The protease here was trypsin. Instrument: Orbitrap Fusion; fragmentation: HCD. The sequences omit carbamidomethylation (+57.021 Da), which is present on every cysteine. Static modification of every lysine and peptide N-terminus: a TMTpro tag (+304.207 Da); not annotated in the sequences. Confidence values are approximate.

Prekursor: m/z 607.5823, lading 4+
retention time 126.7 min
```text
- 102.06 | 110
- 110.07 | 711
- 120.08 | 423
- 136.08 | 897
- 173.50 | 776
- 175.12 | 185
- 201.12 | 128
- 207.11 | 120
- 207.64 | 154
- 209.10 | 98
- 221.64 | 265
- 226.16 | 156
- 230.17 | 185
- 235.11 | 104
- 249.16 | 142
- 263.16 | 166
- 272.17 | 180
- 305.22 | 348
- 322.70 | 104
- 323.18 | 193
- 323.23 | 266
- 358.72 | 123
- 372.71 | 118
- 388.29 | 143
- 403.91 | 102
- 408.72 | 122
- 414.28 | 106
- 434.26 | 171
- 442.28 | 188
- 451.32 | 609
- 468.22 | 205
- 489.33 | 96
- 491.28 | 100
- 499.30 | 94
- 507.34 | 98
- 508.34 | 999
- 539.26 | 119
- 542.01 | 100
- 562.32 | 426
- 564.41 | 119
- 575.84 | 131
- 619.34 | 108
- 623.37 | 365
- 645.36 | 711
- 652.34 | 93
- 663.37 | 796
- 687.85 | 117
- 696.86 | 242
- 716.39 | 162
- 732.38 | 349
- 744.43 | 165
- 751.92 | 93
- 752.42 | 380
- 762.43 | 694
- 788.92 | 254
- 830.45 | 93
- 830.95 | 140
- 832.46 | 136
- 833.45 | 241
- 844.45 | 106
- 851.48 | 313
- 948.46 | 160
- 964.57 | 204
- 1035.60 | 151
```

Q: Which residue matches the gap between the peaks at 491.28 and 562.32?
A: For a gap of 71.04, the match is alanine (A), with residue mass 71.04.

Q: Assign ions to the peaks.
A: [(451.32, "y_1"), (226.16, "y_1++"), (508.34, "y_2"), (623.37, "y_3"), (752.42, "y_4"), (851.48, "y_5"), (964.57, "y_6"), (1035.60, "y_7"), (716.39, "y_11++"), (751.92, "y_12++"), (833.45, "y_13++"), (434.26, "b_1"), (491.28, "b_2"), (562.32, "b_3"), (663.37, "b_4"), (762.43, "b_5"), (696.86, "b_11++"), (732.38, "b_12++"), (788.92, "b_13++"), (645.36, "b_4-H2O"), (744.43, "b_5-H2O"), (687.85, "b_11-H2O++"), (201.12, "int. TV"), (207.11, "int. YA-CO"), (209.10, "int. HA"), (235.11, "int. YA"), (102.06, "immonium E"), (110.07, "immonium H"), (136.08, "immonium Y"), (305.22, "whole tag")]

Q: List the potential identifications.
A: EGATVYATGTHALVEDGK
Assignment confidence: 0.99
Close rivals: none